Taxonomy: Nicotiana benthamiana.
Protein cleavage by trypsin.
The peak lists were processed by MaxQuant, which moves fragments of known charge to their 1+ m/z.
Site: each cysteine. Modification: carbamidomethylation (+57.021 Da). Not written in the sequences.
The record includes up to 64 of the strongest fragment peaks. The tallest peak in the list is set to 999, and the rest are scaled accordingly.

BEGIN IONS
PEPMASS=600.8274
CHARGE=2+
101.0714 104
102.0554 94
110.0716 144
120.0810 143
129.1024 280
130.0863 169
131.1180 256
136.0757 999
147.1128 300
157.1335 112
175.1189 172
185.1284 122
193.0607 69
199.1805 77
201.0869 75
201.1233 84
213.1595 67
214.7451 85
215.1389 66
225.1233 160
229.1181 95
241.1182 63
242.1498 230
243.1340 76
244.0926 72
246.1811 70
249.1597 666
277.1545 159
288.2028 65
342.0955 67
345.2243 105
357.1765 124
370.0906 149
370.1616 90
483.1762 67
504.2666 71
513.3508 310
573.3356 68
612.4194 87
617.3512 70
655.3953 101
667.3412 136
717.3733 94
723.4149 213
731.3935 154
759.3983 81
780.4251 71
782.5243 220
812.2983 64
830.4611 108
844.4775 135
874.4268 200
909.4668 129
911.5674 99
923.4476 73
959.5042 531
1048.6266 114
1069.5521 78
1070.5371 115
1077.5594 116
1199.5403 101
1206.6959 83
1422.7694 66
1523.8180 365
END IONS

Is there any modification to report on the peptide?
No reportable modification.

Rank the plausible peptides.
LQDLNLEEVK
Confidence: 99%

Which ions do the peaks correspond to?
101.0714 -> imm(Q), 102.0554 -> imm(E), 129.1024 -> y1-H2O, 130.0863 -> y1-NH3, 147.1128 -> y1, 225.1233 -> b2-NH3, 242.1498 -> b2, 246.1811 -> y2, 357.1765 -> b3, 504.2666 -> y4, 617.3512 -> y5, 731.3935 -> y6, 844.4775 -> y7, 959.5042 -> y8, 1069.5521 -> y9-H2O, 1070.5371 -> y9-NH3

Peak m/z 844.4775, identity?
It is y7 at m/z 844.4775: the last 7 residues (LNLEEVK), charge 1+.